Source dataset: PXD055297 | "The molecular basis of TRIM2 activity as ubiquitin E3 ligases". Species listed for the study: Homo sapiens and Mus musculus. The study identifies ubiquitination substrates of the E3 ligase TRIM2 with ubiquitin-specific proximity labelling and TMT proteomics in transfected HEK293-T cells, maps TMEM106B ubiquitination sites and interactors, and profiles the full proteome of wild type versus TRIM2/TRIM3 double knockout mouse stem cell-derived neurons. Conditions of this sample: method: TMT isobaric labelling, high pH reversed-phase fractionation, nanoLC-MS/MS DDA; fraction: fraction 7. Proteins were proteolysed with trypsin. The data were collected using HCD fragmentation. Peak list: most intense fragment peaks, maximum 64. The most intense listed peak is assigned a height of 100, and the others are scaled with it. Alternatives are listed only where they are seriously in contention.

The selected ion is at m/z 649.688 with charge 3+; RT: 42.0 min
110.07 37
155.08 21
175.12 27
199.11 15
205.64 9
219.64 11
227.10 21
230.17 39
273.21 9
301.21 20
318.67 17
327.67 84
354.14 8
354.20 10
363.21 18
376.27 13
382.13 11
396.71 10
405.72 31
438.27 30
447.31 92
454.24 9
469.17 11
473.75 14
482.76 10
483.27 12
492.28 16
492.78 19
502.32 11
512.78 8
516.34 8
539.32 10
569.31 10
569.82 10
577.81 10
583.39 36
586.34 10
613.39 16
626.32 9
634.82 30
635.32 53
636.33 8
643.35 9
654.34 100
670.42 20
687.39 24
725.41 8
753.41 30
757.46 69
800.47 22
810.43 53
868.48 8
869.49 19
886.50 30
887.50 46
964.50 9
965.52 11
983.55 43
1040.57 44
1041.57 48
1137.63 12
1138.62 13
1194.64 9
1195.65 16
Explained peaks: 175.12 y1 +R, 583.39 y5, 670.42 y6 +S, 757.46 y7 +S, 886.50 y8 +E, 983.55 y9 +P, 492.28 y9 2+, 1040.57 y10 +G, 1137.63 y11 +P, 569.31 y11 2+, 1194.64 y12 +G, 301.21 b1 +(+229.16)-A, 438.27 b2 +H, 219.64 b2 2+, 539.32 b3 +T, 654.34 b4 +D, 327.67 b4 2+, 753.41 b5 +V, 810.43 b6 +G, 405.72 b6 2+, 454.24 b7 2+ +P, 964.50 b8 +G, 482.76 b8 2+, 868.48 y8-H2O, 636.33 b4-H2O, 318.67 b4-H2O 2+, 396.71 b6-H2O 2+, 473.75 b8-H2O 2+, 273.21 a1, 725.41 a5, 155.08 internal GP, 199.11 internal PE-CO, 227.10 internal PE, 354.14 internal HTD, 110.07 H immonium, 230.17 cleaved tag, 492.78 y9 2+ M+1, 569.82 y11 2+ M+1, 1041.57 y10 M+1, 1138.62 y11 M+1
Top candidate: (+229.16)-AHTDVGPGPESSPVLVR
Probability: 0.99
Also possible: none found
Theoretical neutral mass: 1946.0424 Da
Measured neutral mass: 1946.042 Da